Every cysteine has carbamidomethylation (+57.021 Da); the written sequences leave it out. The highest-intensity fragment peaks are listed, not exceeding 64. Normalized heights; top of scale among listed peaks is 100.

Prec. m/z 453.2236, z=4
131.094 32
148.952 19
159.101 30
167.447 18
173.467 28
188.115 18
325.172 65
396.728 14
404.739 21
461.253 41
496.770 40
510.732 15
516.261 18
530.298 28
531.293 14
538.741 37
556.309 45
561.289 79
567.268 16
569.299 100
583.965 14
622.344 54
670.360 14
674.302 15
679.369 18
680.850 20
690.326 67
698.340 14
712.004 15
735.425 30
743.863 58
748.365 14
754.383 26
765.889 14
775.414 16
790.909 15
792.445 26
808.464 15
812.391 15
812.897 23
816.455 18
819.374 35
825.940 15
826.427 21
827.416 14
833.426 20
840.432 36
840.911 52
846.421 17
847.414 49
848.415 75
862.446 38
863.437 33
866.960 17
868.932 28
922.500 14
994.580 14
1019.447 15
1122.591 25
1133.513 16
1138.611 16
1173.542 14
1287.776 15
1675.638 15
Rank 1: ESAKPCEAEGILPSHGK (confidence 0.99)
Precursor mass error: -4.1 ppm
Explained intensity: 43%
Bond coverage: 10 of 16
Protein: NADH:ubiquinone oxidoreductase core subunit V3 (Ndufv3, Q3U422)
Protein positions: 278-294
Observed mass: 1808.865 Da
Residues the ladder does not order: E1-P5, L12-S14
Interpreted peaks:
  808.464 y8
  131.094 z1
  188.115 z2
  325.172 z3
  622.344 z6
  735.425 z7
  792.445 z8
  396.728 z8(2+)
  461.253 z9(2+)
  496.770 z10(2+)
  561.289 z11(2+)
  530.298 c5
  690.326 c6
  819.374 c7
  1019.447 c9
  538.741 c10(2+)
  743.863 c14(2+)
  812.391 c15(2+)
  840.911 c16(2+)
  922.500 z9+1
  812.897 c15(2+) 13C

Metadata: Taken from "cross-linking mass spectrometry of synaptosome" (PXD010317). The biological material was derived from Mus musculus. Digestion protease: trypsin. The spectra come from LTQ Orbitrap Elite, and fragmentation was by ETD.